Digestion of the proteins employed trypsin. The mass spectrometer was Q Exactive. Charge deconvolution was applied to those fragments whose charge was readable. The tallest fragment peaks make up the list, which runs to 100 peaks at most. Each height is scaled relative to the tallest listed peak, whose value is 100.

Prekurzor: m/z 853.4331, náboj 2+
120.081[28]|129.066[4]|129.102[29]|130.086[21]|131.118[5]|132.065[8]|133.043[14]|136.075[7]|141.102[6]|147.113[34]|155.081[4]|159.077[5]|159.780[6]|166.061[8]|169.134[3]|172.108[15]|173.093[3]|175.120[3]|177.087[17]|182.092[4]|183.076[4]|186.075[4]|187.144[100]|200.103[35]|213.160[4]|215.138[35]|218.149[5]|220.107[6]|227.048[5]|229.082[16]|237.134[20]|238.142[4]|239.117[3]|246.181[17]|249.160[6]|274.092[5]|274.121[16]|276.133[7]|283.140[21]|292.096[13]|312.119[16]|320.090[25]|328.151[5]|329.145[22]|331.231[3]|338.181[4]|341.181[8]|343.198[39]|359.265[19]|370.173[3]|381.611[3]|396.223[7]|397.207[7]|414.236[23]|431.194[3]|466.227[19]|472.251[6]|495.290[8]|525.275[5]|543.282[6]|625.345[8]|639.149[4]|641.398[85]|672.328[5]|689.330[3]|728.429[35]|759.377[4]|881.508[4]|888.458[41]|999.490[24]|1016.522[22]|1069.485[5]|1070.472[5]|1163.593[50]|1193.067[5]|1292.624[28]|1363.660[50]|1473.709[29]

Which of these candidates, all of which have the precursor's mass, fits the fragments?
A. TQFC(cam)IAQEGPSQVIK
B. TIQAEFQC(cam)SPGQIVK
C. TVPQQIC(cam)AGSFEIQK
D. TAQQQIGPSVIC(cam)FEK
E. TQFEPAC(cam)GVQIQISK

(B)

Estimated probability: 0.99
Peaks accounted for:
ion	m/z
imm F	120.081
y1-H2O	129.102
y1-NH3	130.086
imm C(cam)	133.043
y1	147.113
int(PG)	155.081
int(QA-CO)	172.108
a2	187.144
int(QA)	200.103
int(IV)	213.160
b2	215.138
y2	246.181
int(FQ)	276.133
int(PGQ)	283.140
int(QAE)	329.145
b3	343.198
y3	359.265
int(SPGQ)	370.173
b4-H2O	396.223
b4-NH3	397.207
b4	414.236
int(PGQIV)	495.290
b5	543.282
y6	641.398
b6-H2O	672.328
y7	728.429
y8	888.458
y9-NH3	999.490
y9	1016.522
y10	1163.593
y11	1292.624
y12	1363.660
y13-H2O	1473.709